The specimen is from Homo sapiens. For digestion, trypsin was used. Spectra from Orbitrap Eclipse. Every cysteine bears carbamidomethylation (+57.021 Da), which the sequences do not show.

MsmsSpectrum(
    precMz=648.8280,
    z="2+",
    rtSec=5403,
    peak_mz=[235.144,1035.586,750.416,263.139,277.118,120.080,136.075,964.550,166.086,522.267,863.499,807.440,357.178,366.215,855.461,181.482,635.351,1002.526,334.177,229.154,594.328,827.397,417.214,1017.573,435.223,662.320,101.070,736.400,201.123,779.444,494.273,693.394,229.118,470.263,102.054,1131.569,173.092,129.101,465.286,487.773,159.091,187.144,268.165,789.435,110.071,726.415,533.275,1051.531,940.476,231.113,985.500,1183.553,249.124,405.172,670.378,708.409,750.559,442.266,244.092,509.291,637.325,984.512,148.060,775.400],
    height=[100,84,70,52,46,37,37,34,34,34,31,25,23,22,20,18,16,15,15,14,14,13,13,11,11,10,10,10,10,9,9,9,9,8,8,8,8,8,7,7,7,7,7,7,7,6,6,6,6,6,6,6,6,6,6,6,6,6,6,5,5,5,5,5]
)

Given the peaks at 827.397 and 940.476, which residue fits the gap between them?
Difference 113.079, in line with leucine or isoleucine (L/I) (residue mass 113.084).

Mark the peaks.
Imm-Q	101.070
Imm-E	102.054
Imm-F	120.080
y1	166.086
a2	201.123
b2	229.118
y2-H2O	277.118
b3	357.178
a4	442.266
b4	470.263
KQEF internal	533.275
b6-H2O	708.409
b6	726.415
y6	827.397
b7	855.461
y7	940.476
b8-H2O	984.512
b8-NH3	985.500
b8	1002.526
b9	1131.569
y9	1183.553

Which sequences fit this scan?
#1 LDQLKQEFEF (prob. 0.99)

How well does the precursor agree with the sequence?
A theoretical m/z of 648.8272 puts the error at +1.3 ppm.